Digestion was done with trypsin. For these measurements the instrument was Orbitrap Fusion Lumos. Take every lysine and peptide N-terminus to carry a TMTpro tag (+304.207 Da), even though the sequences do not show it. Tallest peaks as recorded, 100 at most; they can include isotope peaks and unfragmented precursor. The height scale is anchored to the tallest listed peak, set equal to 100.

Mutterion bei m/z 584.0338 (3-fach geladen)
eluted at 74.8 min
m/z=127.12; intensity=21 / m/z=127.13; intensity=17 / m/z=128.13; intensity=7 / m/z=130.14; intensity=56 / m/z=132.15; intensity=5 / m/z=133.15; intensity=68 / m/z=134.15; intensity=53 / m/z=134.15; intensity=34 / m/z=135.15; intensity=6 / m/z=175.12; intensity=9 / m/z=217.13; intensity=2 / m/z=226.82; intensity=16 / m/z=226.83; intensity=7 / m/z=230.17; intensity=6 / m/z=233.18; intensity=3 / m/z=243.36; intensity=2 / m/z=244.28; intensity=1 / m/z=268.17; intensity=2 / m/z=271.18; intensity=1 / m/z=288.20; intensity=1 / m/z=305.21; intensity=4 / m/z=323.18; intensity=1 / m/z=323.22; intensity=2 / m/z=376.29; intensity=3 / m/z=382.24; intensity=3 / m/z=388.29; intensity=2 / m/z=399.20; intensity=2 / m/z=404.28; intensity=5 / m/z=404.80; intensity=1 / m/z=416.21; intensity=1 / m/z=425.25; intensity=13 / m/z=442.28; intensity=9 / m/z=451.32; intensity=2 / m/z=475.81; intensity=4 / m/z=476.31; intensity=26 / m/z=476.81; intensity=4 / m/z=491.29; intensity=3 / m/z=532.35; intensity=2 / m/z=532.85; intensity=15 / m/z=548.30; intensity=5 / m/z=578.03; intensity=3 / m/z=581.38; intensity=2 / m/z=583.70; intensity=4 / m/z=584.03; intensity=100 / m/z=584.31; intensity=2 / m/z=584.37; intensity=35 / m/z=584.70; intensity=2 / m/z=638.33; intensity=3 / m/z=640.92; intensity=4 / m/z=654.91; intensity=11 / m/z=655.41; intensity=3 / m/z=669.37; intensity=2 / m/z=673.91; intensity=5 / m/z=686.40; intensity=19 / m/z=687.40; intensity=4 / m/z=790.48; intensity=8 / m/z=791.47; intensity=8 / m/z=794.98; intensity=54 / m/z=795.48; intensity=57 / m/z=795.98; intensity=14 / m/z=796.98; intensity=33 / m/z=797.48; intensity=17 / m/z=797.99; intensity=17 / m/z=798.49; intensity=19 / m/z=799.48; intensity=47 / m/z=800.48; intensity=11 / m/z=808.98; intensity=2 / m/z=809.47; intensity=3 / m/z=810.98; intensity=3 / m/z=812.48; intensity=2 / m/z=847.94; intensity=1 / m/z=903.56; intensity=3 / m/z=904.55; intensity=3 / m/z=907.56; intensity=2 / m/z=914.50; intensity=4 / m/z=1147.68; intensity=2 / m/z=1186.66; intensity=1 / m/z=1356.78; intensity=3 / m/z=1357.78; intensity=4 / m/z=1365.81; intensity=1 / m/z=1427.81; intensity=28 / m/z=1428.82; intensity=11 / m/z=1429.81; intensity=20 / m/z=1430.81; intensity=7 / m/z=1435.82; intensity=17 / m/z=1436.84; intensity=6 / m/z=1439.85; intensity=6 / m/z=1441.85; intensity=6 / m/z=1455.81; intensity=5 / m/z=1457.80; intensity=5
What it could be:
* VKDIPFPGLR | 99%
Modifications: only the fixed ones; Mass error: -0.1 ppm; Backbone bonds with an ion: 8 of 9; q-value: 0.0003; Precursor neutral mass: 1749.080 Da; Order not shown by the fragments: P7-G8
Peak annotations:
127.12 tag reporter
127.13 tag reporter
128.13 tag reporter
130.14 tag reporter
132.15 tag reporter
133.15 tag reporter
134.15 tag reporter
134.15 tag reporter
135.15 tag reporter
175.12 y1
268.17 PGL internal
271.18 y2-17
288.20 y2
305.21 tag ion
376.29 a1
399.20 PFPG internal
404.28 b1
425.25 y4-17
442.28 y4
476.31 b3^2
476.81 b3^2 13C
532.85 b4^2
578.03 p-18^3
581.38 b5^2
584.03 p^3
584.37 p^3 13C
584.70 p^3 13C2
654.91 b6^2
655.41 b6^2 13C
669.37 y6-17
673.91 y9^2
686.40 y6
687.40 y6 13C
799.48 y7
800.48 y7 13C
914.50 y8